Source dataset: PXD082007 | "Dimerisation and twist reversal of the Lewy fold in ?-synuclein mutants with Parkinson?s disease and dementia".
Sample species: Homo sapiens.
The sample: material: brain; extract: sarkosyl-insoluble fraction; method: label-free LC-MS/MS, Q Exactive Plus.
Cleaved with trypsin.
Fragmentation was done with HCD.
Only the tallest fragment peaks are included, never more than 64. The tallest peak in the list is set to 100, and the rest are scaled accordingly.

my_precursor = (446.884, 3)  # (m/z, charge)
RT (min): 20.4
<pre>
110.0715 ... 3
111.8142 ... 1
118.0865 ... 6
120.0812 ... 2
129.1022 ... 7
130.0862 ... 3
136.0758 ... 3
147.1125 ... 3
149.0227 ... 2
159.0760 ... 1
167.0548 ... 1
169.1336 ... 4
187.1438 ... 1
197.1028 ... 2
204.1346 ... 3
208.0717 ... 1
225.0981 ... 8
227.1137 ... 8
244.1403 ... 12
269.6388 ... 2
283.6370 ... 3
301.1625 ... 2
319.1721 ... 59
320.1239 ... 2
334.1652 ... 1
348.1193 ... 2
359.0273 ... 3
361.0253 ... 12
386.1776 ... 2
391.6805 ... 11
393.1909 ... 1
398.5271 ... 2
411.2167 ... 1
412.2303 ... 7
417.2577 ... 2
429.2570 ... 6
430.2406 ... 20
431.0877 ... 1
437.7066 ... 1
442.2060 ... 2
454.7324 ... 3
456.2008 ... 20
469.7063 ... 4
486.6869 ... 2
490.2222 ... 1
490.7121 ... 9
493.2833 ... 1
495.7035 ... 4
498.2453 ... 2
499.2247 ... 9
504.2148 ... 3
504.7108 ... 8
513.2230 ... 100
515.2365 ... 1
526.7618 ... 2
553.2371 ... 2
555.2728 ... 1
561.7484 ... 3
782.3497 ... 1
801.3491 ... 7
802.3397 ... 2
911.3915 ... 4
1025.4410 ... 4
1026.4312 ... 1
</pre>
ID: SHGRTQDENPVV
Confidence in the match: high
Other possibilities: -
PTMs: none; Chemical formula: C54H87N19O21; Calculated mass: 1337.6324 Da; Protein: Myelin basic protein (MBP, P02686); Position in protein: 210-221; Cleavage: one end was not made by the enzyme; Order not shown by the fragments: S1-H2, G3-Q6
Fragment matches:
110.0715 imm. H
118.0865 y1
197.1028 a2
225.0981 b2
334.1652 b6²⁺
391.6805 b7²⁺
411.2167 y4-NH3
456.2008 b8²⁺
504.2148 b9-H2O²⁺
504.7108 b9-NH3²⁺
513.2230 b9²⁺
553.2371 b10-NH3²⁺
561.7484 b10²⁺
782.3497 b7
911.3915 b8
1025.4410 b9